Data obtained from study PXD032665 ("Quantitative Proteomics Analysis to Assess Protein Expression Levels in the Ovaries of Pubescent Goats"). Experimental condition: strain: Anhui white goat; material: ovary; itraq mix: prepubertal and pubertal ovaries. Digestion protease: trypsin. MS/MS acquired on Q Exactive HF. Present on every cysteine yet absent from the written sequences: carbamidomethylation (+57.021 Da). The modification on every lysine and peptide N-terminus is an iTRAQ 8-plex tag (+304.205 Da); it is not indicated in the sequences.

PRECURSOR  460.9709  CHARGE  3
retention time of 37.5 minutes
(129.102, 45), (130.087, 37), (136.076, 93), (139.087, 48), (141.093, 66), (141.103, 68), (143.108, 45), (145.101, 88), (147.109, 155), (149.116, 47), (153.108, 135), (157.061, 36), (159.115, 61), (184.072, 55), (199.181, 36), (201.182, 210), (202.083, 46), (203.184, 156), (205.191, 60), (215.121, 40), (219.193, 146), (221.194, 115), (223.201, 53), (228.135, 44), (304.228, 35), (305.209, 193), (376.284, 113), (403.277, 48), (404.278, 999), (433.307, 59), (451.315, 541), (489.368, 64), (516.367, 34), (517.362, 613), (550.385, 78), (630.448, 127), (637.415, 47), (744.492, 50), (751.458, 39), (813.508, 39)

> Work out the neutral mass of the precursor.
Computed: 1379.891 Da. Method: (m/z − 1.00728) × 3.

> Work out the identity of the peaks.
184.072	NS-H2O internal
202.083	NS internal
228.135	IN internal
305.209	intact tag
376.284	a1+
404.278	b1+
433.307	y1-H2O+
451.315	y1+
489.368	a2+
517.362	b2+
550.385	y2+
630.448	b3+
637.415	y3+
744.492	b4+
751.458	y4+
813.508	b5-H2O+

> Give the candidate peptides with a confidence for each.
VIINSVK
Posterior probability: 0.99
Not ruled out: none found